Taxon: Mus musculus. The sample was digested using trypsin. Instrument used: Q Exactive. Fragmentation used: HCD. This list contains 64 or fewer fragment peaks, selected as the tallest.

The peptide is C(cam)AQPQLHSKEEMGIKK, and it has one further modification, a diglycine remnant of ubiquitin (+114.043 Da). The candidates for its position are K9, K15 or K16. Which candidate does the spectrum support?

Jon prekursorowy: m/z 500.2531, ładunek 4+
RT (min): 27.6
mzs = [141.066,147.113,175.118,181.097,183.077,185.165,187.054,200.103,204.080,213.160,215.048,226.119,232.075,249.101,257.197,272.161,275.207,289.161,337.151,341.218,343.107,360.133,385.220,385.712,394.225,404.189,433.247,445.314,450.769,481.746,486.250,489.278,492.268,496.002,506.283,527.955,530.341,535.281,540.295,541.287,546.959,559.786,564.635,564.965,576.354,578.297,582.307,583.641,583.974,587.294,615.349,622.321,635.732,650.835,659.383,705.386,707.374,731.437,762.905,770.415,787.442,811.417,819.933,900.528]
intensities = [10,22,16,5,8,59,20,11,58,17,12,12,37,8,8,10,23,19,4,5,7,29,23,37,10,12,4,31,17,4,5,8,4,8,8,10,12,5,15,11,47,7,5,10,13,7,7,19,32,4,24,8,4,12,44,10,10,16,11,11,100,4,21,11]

The site of modification is K9; the peptide is C(cam)AQPQLHSK(gg)EEMGIKK. K9 accounts for y(2) at 275.207, y(4) at 445.314 and y(5) at 576.354, which K15 cannot do. Localization to K9 is in line with y(1) at 147.113, y(2) at 275.207 and y(4) at 445.314; localization to K16 is not.

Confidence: high, 99%
Ion assignments: 204.080 a(2) | 546.959 y(13)+++ | 232.075 b(2) | 445.314 y(4) | 360.133 b(3) | 275.207 y(2) | 147.113 y(1) | 819.933 y(13)++ | 576.354 y(5) | 650.835 y(10)++ | 707.374 y(11)++ | 257.197 y(2)-H2O | 582.307 y(9)++ | 343.107 b(3)-NH3 | 811.417 y(13)-NH3++